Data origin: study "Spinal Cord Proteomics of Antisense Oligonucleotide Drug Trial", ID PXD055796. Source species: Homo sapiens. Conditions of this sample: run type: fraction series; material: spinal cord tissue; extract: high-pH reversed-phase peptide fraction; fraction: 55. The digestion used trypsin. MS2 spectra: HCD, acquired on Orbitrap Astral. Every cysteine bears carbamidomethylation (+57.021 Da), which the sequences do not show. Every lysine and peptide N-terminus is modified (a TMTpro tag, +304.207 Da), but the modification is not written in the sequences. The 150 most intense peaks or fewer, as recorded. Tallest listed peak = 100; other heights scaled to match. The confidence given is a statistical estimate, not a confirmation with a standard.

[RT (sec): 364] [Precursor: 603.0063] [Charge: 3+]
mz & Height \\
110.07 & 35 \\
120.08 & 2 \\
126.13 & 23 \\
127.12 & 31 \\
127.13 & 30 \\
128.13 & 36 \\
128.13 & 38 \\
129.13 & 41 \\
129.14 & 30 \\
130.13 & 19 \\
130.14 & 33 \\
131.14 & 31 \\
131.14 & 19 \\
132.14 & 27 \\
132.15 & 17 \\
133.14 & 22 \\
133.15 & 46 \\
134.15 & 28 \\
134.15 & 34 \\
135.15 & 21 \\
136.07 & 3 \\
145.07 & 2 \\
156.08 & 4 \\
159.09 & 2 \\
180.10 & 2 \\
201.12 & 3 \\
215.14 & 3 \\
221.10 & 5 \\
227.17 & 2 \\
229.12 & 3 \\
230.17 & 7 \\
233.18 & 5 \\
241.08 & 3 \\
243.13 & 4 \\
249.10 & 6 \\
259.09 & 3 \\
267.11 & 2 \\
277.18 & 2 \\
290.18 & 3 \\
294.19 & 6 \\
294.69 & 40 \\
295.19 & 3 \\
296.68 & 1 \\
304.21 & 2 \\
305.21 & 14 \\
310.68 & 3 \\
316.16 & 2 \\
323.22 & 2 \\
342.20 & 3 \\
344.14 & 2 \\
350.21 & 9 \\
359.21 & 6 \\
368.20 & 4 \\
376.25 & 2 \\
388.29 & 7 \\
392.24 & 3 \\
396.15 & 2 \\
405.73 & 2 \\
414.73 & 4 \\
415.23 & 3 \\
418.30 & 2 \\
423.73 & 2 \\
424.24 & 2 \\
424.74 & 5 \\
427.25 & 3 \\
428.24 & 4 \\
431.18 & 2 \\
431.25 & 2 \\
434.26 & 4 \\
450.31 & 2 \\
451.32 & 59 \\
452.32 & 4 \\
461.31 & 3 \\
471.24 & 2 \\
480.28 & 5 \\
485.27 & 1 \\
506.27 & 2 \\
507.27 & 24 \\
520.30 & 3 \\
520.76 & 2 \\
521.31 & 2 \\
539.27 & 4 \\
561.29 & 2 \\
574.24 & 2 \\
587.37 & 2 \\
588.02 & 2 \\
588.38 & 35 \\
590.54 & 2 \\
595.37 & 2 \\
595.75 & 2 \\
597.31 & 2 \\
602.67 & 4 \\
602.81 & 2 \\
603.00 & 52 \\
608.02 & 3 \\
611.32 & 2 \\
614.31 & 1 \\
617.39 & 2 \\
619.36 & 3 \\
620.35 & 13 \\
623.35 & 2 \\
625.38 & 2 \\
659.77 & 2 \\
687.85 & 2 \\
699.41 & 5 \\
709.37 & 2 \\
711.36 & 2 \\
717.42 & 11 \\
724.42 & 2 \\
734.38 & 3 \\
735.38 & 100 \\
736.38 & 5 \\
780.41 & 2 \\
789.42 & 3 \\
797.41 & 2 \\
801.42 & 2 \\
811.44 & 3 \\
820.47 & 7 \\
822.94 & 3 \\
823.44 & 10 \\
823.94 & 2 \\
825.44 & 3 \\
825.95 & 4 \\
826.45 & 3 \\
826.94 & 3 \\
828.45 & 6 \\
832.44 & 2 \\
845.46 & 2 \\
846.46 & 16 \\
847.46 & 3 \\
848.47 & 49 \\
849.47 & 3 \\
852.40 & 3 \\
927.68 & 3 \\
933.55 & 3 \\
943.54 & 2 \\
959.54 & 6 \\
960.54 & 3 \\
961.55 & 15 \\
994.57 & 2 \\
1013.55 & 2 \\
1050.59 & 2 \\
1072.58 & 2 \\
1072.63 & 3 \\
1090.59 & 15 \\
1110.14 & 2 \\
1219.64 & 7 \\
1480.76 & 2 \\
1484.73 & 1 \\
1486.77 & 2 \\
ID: SDIDLLEEHK
Reliability: confident
Not ruled out: n/a
Theoretical neutral mass: 1806.0020 Da; Explained intensity: 84%; Bond coverage: 9 of 9; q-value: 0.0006; Residues the ladder does not order: none
Annotated peaks: 110.07 immonium H; 126.13 tag reporter; 127.12 tag reporter; 127.13 tag reporter; 128.13 tag reporter; 128.13 tag reporter; 129.13 tag reporter; 129.14 tag reporter; 130.13 tag reporter; 130.14 tag reporter; 131.14 tag reporter; 131.14 tag reporter; 132.14 tag reporter; 132.15 tag reporter; 133.14 tag reporter; 133.15 tag reporter; 134.15 tag reporter; 134.15 tag reporter; 135.15 tag reporter; 201.12 int DI-CO; 215.14 int LE-CO; 227.17 int LL; 229.12 int DI; 241.08 int EE-H2O; 243.13 int LE; 249.10 int EH-H2O; 259.09 int EE; 267.11 int EH; 294.69 y2++; 295.19 y2++ isotope; 305.21 whole tag; 342.20 int IDL; 344.14 int DID; 350.21 y3-H2O++; 359.21 y3++; 392.24 b1+; 396.15 int EEH; 414.73 y4-H2O++; 415.23 y4-H2O++ isotope; 423.73 y4++; 424.24 y4++ isotope; 451.32 y1+; 452.32 y1+ isotope; 471.24 int DLLE; 480.28 y5++; 507.27 b2+; 588.38 y2+; 603.00 parent+++; 620.35 b3+; 699.41 y3-H2O+; 717.42 y3+; 735.38 b4+; 736.38 b4+ isotope; 820.47 a5+; 828.45 y4-H2O+; 846.46 y4+; 847.46 y4+ isotope; 848.47 b5+; 849.47 b5+ isotope; 933.55 a6+; 943.54 b6-H2O+; 959.54 y5+; 960.54 y5+ isotope; 961.55 b6+; 1072.58 b7-H2O+; 1072.63 y6+; 1090.59 b7+; 1219.64 b8+